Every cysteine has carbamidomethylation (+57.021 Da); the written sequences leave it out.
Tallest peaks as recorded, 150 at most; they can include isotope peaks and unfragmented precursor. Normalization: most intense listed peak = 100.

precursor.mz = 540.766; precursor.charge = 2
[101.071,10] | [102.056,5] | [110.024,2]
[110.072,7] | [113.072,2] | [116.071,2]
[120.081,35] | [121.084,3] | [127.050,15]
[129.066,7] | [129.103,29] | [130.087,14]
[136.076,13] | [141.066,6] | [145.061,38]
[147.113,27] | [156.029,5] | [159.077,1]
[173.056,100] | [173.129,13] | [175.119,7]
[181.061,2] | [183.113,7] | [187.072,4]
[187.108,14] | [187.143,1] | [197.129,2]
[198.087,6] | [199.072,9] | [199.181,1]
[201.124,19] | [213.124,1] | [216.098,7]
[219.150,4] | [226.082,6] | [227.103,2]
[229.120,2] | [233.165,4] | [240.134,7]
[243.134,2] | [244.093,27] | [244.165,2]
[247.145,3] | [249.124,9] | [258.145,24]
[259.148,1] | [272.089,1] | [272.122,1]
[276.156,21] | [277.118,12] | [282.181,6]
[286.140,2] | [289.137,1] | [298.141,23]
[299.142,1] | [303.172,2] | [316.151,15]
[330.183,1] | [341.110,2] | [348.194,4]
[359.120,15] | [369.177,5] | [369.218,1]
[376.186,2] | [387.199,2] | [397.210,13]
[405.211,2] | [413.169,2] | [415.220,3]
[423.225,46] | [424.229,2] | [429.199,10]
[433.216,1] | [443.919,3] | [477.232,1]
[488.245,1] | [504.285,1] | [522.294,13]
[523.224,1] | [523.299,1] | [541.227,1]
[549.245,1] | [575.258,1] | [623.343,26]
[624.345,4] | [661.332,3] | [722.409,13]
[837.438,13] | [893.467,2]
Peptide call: DGADVTVFEK - secure
Molecular formula: C47H73N11O18
Theoretical neutral mass: 1079.5135 Da
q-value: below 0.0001
Source protein: 4Fe-4S ferredoxin-type domain-containing protein (HMPREF9195_02062, A0AA87TFS3)
Measured neutral mass: 1079.517 Da
Order not shown by the fragments: D1-G2
Peak identities: [(101.071, "int. GA-CO"), (102.056, "E immonium"), (120.081, "F immonium"), (121.084, "F immonium+i"), (129.066, "int. GA"), (129.103, "y1-H2O"), (130.087, "y1-NH3"), (145.061, "a2"), (147.113, "y1"), (159.077, "int. AD-CO"), (173.056, "b2"), (173.129, "int. VT-CO"), (183.113, "int. VT-H2O"), (187.072, "int. AD"), (201.124, "int. VT"), (216.098, "a3"), (219.150, "int. VF-CO"), (226.082, "b3-H2O"), (244.093, "b3"), (247.145, "int. VF"), (249.124, "int. FE-CO"), (258.145, "y2-H2O"), (259.148, "y2-H2O+i"), (276.156, "y2"), (277.118, "int. FE"), (286.140, "int. ADV"), (298.141, "int. DVT-H2O"), (299.142, "int. DVT-H2O+i"), (303.172, "y5-H2O^2"), (316.151, "int. DVT"), (330.183, "int. TVF-H2O"), (341.110, "b4-H2O"), (348.194, "int. TVF"), (359.120, "b4"), (376.186, "int. VFE"), (405.211, "y3-H2O"), (415.220, "int. DVTV"), (423.225, "y3"), (424.229, "y3+i"), (477.232, "int. TVFE"), (504.285, "y4-H2O"), (522.294, "y4"), (523.299, "y4+i"), (623.343, "y5"), (624.345, "y5+i"), (722.409, "y6"), (837.438, "y7")]

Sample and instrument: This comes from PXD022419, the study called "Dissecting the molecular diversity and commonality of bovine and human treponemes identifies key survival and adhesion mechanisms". Conditions of this sample: material: cell pellet. Digestion: trypsin. Spectra were acquired on Q Exactive.